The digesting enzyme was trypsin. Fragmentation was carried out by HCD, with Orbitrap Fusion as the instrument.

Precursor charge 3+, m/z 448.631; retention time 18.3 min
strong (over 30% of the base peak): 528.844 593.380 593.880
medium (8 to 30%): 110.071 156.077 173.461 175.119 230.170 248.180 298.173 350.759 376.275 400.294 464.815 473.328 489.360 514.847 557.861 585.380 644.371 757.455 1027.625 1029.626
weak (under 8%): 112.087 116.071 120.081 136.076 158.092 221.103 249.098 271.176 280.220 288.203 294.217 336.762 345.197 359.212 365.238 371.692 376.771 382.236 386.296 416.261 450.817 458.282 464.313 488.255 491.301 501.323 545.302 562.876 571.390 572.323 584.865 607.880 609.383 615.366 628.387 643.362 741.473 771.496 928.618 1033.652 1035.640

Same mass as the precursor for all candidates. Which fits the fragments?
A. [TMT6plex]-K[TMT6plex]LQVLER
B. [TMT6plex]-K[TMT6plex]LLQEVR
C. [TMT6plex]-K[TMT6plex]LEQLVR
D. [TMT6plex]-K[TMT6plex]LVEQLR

Result: D, [TMT6plex]-K[TMT6plex]LVEQLR.

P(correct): 99%
Ion assignments:
* 112.087 = imm(R-NH3)
* 158.092 = y_1-NH3
* 175.119 = y_1
* 230.170 = tag ion
* 271.176 = y_2-NH3
* 288.203 = y_2
* 294.217 = b_1^2
* 350.759 = b_2^2
* 400.294 = b_3^2
* 416.261 = y_3
* 464.815 = b_4^2
* 528.844 = b_5^2
* 545.302 = y_4
* 585.380 = b_6^2
* 644.371 = y_5
* 757.455 = y_6
* 928.618 = b_4